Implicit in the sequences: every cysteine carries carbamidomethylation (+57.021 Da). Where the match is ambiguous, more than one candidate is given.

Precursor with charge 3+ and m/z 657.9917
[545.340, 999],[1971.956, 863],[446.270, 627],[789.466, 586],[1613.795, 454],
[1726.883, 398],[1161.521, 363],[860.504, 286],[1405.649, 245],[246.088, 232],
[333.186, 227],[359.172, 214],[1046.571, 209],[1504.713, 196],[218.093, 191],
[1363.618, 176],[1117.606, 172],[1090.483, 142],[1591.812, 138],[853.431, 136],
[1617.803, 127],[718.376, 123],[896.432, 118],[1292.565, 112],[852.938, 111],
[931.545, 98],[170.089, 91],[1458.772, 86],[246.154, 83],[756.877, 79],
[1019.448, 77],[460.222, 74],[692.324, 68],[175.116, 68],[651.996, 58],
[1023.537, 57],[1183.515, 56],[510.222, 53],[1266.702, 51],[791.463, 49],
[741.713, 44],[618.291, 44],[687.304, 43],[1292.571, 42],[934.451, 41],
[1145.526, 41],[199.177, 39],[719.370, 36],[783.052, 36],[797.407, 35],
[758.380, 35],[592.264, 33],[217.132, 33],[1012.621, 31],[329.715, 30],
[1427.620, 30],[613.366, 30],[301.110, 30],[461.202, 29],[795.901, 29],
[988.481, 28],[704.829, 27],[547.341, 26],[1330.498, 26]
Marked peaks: none
Rank 1: not identified
Precursor neutral mass: 1970.953 Da

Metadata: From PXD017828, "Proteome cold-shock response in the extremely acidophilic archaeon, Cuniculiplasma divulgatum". Taxonomy: Cuniculiplasma divulgatum. The study asks how the acidophilic archaeon Cuniculiplasma divulgatum responds to a short cold shock. Triplicate exponential cultures grown at 37 °C were split; one half was placed at 0 °C for 3 h while the other half stayed at 37 °C, and intracellular proteomes were compared by label-free quantification. Experimental condition: strain: S5 (JCM 30642T); material: cells; medium: modified DSMZ medium 88. Digestion of the proteins employed trypsin.